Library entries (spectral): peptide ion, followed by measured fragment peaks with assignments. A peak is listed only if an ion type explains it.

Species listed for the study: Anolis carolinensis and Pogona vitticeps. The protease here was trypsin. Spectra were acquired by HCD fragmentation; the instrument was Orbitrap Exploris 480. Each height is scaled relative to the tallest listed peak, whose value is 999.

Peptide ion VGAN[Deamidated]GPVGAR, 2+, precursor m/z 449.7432
129.103	210	a2
157.098	999	b2
175.120	113	y1
228.135	157	b3
244.093	68	internal GAN[Deamidated]
246.157	30	y2
250.154	167	y5++
301.118	42	internal GAN[Deamidated]G
303.179	319	y3
336.177	30	y7++
343.161	52	b4
402.248	64	y4
499.301	292	y5
556.322	561	y6
671.349	395	y7
725.365	58	y8-NH3
742.390	116	y8
799.410	202	y9
Confidence: confident

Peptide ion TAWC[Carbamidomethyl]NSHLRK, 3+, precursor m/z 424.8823
129.103	78	y1-H2O
133.043	95	C(cam) immonium
145.098	999	a2
147.114	36	y1
155.082	34	b2-H2O
159.092	593	W immonium
173.093	241	b2
230.130	70	internal AW-CO
258.124	108	internal AW
303.213	96	y2
319.125	38	internal WC[Carbamidomethyl]-CO
347.118	70	internal WC[Carbamidomethyl]
399.271	39	y3-NH3
416.299	106	y3
449.222	116	y7-NH3++
457.736	416	y7++
542.264	276	y8-NH3++
550.776	435	y8++
553.359	105	y4
586.296	119	y9++
640.387	122	y5
754.434	337	y6
897.432	68	y7-NH3
914.469	264	y7
Confidence: confident

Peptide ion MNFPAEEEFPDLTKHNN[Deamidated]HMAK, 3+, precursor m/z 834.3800
110.072	47	H immonium
120.082	145	F immonium
129.103	182	y1-H2O
147.113	48	y1
218.096	84	a2
229.065	120	b2-NH3
246.092	999	b2
298.141	128	internal PAE
349.191	68	y3
365.168	47	a3
393.162	168	b3
427.185	108	internal PAEE
486.253	265	y4
556.230	154	internal PAEEE
601.281	53	y5
703.295	123	internal PAEEEF
703.664	96	y18+++
703.848	102	y12++
703.997	185	y18+++ isotope
704.332	289	y18+++ 2nd isotope
715.321	81	y6
752.683	45	y19+++
753.023	84	y19+++ isotope
777.380	65	y13++
852.382	141	y7
962.445	58	y16-NH3++
970.950	54	y16++
971.456	106	y16++ isotope
980.472	67	y8
997.962	51	y17-NH3++
1006.467	90	y17++
1006.974	127	y17++ isotope
1045.994	57	y18-H2O++
1046.474	112	y18-NH3++
1055.001	247	y18++
1055.501	468	y18++ isotope
1081.518	60	y9
1185.551	89	y20++
1388.659	59	y12-H2O
1406.682	183	y12
Confidence: fairly confident
Other candidates: MNFPAEEEFPDLTKHN[Deamidated]NHMAK (doubtful)

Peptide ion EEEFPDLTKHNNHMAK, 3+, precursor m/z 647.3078
110.072	264	H immonium
120.081	830	F immonium
129.103	500	y1-H2O
130.087	100	y1-NH3
147.113	115	y1
218.151	87	y2
231.098	229	a2
241.083	461	b2-H2O
259.094	144	b2
326.174	85	internal PDL
349.193	96	y3
370.126	216	b3-H2O
388.136	76	b3
588.801	70	y10-NH3++
597.316	242	y10++
654.827	109	y11++
694.359	151	y12-H2O++
694.850	284	y12-NH3++
703.357	999	y12++
714.338	85	y6
767.880	79	y13-H2O++
768.389	146	y13-H2O++ isotope
776.893	207	y13++
832.411	135	y14-H2O++
851.394	291	y7
979.493	131	y8
1080.546	99	y9
Confidence: confident